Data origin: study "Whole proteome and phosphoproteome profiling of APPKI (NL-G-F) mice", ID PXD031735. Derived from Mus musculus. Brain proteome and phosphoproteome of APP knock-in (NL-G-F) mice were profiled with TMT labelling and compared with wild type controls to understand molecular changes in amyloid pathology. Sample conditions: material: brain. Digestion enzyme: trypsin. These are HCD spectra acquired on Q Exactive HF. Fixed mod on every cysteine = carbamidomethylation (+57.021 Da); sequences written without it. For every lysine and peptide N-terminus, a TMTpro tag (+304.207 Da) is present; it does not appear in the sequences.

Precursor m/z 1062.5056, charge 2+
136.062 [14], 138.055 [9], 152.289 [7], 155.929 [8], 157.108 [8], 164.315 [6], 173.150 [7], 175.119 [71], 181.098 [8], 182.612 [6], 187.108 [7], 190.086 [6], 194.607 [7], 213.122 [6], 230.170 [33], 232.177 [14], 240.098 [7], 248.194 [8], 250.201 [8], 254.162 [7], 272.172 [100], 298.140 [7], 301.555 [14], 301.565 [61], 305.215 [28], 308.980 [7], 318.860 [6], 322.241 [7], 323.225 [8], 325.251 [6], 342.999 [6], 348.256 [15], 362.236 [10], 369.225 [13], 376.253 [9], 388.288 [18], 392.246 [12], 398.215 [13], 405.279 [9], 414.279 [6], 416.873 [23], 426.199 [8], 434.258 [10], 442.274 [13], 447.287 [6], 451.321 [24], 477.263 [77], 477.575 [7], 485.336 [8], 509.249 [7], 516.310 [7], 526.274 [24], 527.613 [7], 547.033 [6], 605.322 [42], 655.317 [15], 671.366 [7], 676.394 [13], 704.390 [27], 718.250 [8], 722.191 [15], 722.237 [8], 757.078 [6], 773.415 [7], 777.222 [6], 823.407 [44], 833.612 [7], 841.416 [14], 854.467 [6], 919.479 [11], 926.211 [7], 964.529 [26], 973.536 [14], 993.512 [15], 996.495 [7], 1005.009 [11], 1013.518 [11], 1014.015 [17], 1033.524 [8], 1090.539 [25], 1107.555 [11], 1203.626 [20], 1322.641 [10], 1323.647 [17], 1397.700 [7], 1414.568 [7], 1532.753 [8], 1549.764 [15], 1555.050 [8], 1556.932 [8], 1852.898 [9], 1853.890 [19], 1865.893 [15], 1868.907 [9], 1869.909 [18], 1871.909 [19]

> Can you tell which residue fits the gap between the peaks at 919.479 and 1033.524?
gap=114.045; residue=asparagine (N); residue mass=114.043

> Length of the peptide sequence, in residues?
17 residues.

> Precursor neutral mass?
That works out to 2122.997 Da: (m/z − 1.00728) × 2.

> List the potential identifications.
GDQVSQNGLPAEQGS[Phospho]PR
Certainty: very strong, 99%

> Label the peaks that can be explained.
[(272.172, "y2"), (477.263, "b2"), (175.119, "y1"), (823.407, "y8-H3PO4"), (605.322, "b3"), (305.215, "intact tag"), (704.390, "b4"), (1090.539, "b8"), (526.274, "y5-H3PO4"), (1203.626, "b9"), (1014.015, "p-H3PO4^2+ isotope"), (1549.764, "y15-H3PO4"), (655.317, "y6-H3PO4"), (993.512, "y10-H3PO4"), (398.215, "y4-H3PO4"), (676.394, "a4"), (1107.555, "y11-H3PO4"), (1013.518, "p-H3PO4^2+"), (919.479, "b6"), (1322.641, "y13-H3PO4"), (362.236, "b1"), (1033.524, "b7"), (426.199, "internal-PAEQ"), (157.108, "y1-H2O"), (298.140, "internal-PAE"), (773.415, "b5-H2O"), (254.162, "y2-H2O")]